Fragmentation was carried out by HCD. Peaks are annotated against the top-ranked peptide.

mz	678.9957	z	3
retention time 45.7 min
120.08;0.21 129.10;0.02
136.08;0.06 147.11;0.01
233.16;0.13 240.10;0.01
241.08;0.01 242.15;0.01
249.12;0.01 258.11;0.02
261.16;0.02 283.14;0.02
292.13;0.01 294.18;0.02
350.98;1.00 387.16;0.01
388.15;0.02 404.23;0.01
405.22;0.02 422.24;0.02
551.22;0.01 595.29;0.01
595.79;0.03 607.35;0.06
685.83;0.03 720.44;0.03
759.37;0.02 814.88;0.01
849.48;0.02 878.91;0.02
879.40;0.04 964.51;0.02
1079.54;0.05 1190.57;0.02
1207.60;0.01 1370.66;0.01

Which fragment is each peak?
422.24 y3 +KQF, 607.35 y5 +GK, 720.44 y6 +L, 849.48 y7 +E, 964.51 y8 +D, 1079.54 y9 +D, 1207.60 y10 +Q, 1370.66 y11 +Y, 685.83 y11^2, 759.37 y12^2 +F, 261.16 b2 +FL, 404.23 y3-H2O, 1190.57 y10-NH3, 595.29 y10-H2O^2, 595.79 y10-NH3^2, 814.88 y13-H2O^2, 878.91 y14-H2O^2, 879.40 y14-NH3^2, 233.16 a2, 240.10 QE-H2O internal, 242.15 LQ internal, 258.11 QE internal, 292.13 YQ internal, 120.08 immonium F, 136.08 immonium Y

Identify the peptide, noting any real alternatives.
#1 FLQEFYQDDELGKKQF, confident